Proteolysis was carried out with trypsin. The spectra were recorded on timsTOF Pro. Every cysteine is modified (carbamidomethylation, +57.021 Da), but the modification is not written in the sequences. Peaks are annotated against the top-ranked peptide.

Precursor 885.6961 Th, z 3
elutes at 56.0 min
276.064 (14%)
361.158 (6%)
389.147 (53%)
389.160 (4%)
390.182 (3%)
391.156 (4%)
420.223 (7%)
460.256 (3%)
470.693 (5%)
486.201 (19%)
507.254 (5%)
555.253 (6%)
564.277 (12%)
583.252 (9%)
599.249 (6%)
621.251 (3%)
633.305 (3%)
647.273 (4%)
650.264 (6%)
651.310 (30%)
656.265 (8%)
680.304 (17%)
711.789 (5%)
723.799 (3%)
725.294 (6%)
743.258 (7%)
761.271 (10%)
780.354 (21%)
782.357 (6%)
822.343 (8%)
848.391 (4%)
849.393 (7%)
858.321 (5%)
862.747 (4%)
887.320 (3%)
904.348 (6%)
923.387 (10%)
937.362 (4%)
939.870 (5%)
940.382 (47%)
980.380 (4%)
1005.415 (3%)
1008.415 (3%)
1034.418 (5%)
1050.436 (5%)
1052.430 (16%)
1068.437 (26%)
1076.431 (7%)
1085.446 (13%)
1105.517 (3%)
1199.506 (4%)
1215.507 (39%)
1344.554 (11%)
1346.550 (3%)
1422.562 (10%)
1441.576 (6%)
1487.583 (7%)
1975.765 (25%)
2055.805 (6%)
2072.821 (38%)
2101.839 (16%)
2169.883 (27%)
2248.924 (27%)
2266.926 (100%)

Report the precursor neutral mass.
2654.066 Da = 3 × (m/z − 1.00728).

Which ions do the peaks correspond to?
2266.926	y20
389.147	b3
940.382	y8
1215.507	y10
2072.821	y18
651.310	y6
2248.924	y20-18
2169.883	y19
1068.437	y9
1975.765	y17
780.354	y7
486.201	b4
680.304	b6
276.064	b2
1085.446	y19(2+)
564.277	y5
1344.554	y11
1422.562	b13-18
583.252	b5
1076.431	y19-18(2+)
420.223	y3
361.158	a3
555.253	a5
599.249	y10-18(2+)
904.348	y15(2+)
2055.805	y18-17
1050.436	y9-18
470.693	y8(2+)
507.254	y4
939.870	y16(2+)
848.391	b8
460.256	int. PPPPA
633.305	y6-18
1008.415	b9

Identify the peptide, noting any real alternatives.
CDLPPPPACSDTEFQCESGSCIK (99%)

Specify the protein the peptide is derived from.
Complement component C9 (c9, A0A8C9X220, Sander lucioperca), residues 88 to 110.

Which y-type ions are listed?
y3, y4, y5, y6, y7, y8, y9, y10, y11, y15, y16, y17, y18, y19 and y20.